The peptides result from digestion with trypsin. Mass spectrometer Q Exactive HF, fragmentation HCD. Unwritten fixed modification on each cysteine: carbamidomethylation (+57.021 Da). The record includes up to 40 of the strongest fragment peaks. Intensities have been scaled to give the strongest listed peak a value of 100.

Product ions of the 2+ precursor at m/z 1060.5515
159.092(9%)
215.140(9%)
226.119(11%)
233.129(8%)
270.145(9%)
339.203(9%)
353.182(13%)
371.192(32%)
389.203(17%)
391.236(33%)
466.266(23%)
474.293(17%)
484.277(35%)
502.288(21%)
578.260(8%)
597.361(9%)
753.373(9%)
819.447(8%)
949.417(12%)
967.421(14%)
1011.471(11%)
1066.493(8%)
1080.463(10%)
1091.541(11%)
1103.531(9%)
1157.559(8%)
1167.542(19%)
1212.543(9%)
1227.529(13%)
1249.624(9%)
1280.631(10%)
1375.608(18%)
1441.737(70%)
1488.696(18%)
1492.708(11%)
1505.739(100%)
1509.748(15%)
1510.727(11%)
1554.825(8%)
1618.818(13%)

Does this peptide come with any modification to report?
Yes. The peptide carries the following: oxidation on M13.

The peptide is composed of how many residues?
It has 19 residues.

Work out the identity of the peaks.
y5	578.260
y8 +EM[+15.9949]I	967.421
y9 +V	1066.493
y10 +T	1167.542
y11 +L	1280.631
y13 +PQ	1505.739
y13++	753.373
y14 +I	1618.818
b2 +LT	215.140
b4 +SS	389.203
b5 +I	502.288
y8-H2O	949.417
y13-CH4SO	1441.737
y14-CH4SO	1554.825
b4-H2O	371.192
b5-H2O	484.277
b6-H2O	597.361
a5	474.293
internal PQ	226.119
internal IPQ	339.203

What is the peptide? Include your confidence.
LTSSIIPQLTVEM[+15.9949]INDMAK
Confidence: fairly high
Next best: nothing close